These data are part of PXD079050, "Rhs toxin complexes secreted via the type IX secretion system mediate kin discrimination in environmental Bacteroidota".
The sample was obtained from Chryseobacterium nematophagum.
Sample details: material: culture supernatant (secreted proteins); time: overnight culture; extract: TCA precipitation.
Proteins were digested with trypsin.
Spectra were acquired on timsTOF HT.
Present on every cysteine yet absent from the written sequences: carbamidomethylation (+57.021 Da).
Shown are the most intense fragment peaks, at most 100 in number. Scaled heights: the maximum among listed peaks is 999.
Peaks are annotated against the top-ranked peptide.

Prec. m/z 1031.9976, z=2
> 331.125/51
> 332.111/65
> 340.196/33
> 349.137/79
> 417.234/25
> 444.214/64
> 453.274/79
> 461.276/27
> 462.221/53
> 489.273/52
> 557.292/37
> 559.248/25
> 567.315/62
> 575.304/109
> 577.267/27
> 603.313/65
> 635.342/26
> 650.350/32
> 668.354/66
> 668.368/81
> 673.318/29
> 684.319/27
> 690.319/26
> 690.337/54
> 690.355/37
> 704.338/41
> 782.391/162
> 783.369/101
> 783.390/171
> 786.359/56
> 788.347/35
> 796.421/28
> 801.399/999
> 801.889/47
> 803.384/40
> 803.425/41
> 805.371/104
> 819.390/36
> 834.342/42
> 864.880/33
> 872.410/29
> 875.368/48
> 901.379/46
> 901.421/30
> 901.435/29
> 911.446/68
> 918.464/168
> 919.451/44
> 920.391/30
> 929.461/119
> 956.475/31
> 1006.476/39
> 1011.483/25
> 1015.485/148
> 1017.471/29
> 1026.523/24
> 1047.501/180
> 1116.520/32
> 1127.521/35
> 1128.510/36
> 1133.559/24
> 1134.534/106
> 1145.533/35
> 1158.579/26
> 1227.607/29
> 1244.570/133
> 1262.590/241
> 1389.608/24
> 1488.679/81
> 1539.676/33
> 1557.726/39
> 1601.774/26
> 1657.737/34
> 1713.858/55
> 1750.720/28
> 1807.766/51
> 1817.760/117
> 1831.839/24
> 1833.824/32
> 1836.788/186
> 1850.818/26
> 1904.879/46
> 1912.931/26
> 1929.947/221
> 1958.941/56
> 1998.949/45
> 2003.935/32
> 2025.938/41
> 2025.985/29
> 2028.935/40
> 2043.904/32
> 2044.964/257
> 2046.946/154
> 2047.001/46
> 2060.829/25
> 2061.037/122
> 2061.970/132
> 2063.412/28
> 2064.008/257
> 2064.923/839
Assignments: {"349.137": "y3", "462.221": "y4", "575.304": "y5", "704.338": "y6", "801.399": "y7", "929.461": "y8", "1145.533": "y10", "1850.818": "y16", "489.273": "b4", "603.313": "b5", "690.337": "b6", "805.371": "b7", "918.464": "b8", "1047.501": "b9", "1134.534": "b10", "1262.590": "b11", "1488.679": "b13", "1601.774": "b14", "1929.947": "b17", "331.125": "y3-18", "332.111": "y3-17", "444.214": "y4-18", "557.292": "y5-18", "783.390": "y7-18", "911.446": "y8-18", "1127.521": "y10-18", "1128.510": "y10-17", "1833.824": "y16-17", "673.318": "b6-17", "788.347": "b7-17", "901.435": "b8-17", "1116.520": "b10-18", "1244.570": "b11-18", "1912.931": "b17-17", "461.276": "a4", "453.274": "internal PELL", "567.315": "internal PELLN"}
Call: VIEFNSDLESQPELLNTD
Assignment confidence: 99%
Modified residues: none | Molecular formula: C89H139N21O35 | Monoisotopic mass: 2061.9742 Da | Precursor mass error: +3.1 ppm | Protein's organism: Chryseobacterium nematophagum | Neutral mass: 2061.981 Da | Cleavage: one end was not made by the enzyme | Order taken from the database: V1-I2, E3-F4, N16-T17